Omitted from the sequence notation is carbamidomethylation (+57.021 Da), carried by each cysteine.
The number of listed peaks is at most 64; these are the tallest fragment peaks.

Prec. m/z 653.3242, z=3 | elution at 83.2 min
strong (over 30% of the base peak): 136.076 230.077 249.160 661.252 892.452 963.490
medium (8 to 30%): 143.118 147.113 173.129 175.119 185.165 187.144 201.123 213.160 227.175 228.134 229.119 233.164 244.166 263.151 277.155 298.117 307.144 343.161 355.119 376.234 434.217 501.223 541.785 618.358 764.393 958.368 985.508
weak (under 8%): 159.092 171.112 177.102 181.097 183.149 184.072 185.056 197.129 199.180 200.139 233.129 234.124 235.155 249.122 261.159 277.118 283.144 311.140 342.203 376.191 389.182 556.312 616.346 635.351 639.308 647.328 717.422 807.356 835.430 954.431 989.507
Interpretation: LFQQVPYQFCNVVCR
Est. probability: 0.90
Theoretical neutral mass: 1956.9339 Da
Explained intensity: 19%
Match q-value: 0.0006
Organism: Homo sapiens
Observed mass: 1956.951 Da
Order not shown by the fragments: L1-F2, Q3-V5, P6-Q8, N11-V12, V13-C14
Explained peaks: immonium Y 136.076, y1 175.119, a2 233.164, b2 261.159, y3 434.217, b5 616.346, y5 647.328, y6 807.356, y7 954.431

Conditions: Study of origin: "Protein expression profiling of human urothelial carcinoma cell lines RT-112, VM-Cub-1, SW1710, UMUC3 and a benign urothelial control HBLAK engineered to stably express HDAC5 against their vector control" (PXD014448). The sample comes from Homo sapiens. Recorded for this sample: strain: SW1710; material: cultured cells; genotype: empty vector control; health: urothelial carcinoma; medium: DMEM GlutaMAX with 10% fetal calf serum. Cleaved with trypsin. Instrument: Q Exactive, HCD.